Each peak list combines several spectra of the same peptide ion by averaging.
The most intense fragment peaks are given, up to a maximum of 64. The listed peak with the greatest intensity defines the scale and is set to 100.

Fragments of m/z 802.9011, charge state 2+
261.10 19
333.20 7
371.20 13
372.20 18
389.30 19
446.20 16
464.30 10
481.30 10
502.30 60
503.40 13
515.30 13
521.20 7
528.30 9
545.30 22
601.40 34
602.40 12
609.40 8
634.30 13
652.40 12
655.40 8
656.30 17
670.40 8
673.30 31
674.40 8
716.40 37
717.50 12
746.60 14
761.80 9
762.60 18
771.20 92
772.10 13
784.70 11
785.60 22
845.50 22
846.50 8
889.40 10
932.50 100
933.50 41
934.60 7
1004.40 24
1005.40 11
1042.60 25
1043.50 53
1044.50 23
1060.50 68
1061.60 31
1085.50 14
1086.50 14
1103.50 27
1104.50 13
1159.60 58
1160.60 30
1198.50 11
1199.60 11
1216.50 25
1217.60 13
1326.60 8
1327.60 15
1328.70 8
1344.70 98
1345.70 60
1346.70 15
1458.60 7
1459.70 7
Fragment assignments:
261.10 → b2 or y2
371.20 → y3-H2O
372.20 → y3-NH3
389.30 → y3
446.20 → b4
502.30 → y4
503.40 → y4 13C
528.30 → b5-NH3
545.30 → b5
601.40 → y5
602.40 → y5 13C
655.40 → b6-H2O
656.30 → b6-NH3
673.30 → b6
674.40 → b6 13C
716.40 → y6
717.50 → y6 13C
746.60 → y13 2+
845.50 → y7
846.50 → y7 13C
889.40 → b8
932.50 → y8
933.50 → y8 13C
1004.40 → b9
1005.40 → b9 13C
1043.50 → y9-NH3
1044.50 → y9-NH3 13C
1060.50 → y9
1061.60 → y9 13C
1085.50 → b10-H2O
1086.50 → b10-NH3
1103.50 → b10
1104.50 → b10 13C
1159.60 → y10
1160.60 → y10 13C
1198.50 → b11-H2O
1199.60 → b11-NH3
1216.50 → b11
1217.60 → b11 13C
1326.60 → b12-H2O
1327.60 → b12-NH3
1328.70 → b12-NH3 13C
1344.70 → y12
1345.70 → y12 13C
1458.60 → b13
1459.70 → b13 13C
Likeliest peptide: LM(ox)GQVQSEDVLQNK, very high, 99%
PTMs: oxidation on M2
Formula: C66H113N19O25S
Monoisotopic mass: 1603.7876 Da
Bonds covered: 11 of 13
Protein match: Beta-casein (Csn2, P02665)
Order taken from the database: G3-Q4, Q12-N13

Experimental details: Sample species: Rattus norvegicus. Note that fragmentation was by CID. MS2 resolution: low (0.5 m/z tolerance).